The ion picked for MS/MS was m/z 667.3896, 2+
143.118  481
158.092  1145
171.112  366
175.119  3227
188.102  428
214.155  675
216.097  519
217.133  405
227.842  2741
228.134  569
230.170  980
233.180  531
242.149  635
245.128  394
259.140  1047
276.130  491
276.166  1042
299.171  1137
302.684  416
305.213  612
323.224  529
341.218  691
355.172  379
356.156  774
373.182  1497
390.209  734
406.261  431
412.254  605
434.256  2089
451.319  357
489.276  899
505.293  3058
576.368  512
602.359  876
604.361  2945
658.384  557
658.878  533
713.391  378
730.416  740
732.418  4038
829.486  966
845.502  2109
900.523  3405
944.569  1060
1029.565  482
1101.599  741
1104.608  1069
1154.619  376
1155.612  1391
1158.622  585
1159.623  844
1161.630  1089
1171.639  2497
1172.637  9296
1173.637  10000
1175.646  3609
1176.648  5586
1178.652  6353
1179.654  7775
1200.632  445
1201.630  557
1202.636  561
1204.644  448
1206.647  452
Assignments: y1 +R 175.119; y2 +T 276.166; y3 +N 390.209; y4 +V 489.276; y5 +L 602.359; y6 +Q 730.416; y7 +V 829.486; y8 +A 900.523; b1 +(tmtpro)-E 434.256; b2 +A 505.293; b3 +V 604.361; b4 +Q 732.418; b5 +L 845.502; b6 +V 944.569; y1-17 158.092; y2-17 259.140; y3-17 373.182; y6-17 713.391; a1 406.261; a3 576.368; parent-18(2+) 658.384; parent-17(2+) 658.878; AVQ internal 299.171; VQL internal 341.218; AVQL internal 412.254; intact tag 305.213
Candidate: (tmtpro)-EAVQLVNTR
ID confidence: almost certain
Intensity explained: 36%
Cleavages seen: 8 of 8
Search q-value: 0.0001
From protein: Delta-1-pyrroline-5-carboxylate synthase (ALDH18A1, P54886)
Location: 531-539

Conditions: The biological source of the sample is Homo sapiens. Experimental condition: method: TMTpro 18-plex, Orbitrap HCD MS2. Digestion was done with trypsin. MS/MS fragmentation: HCD.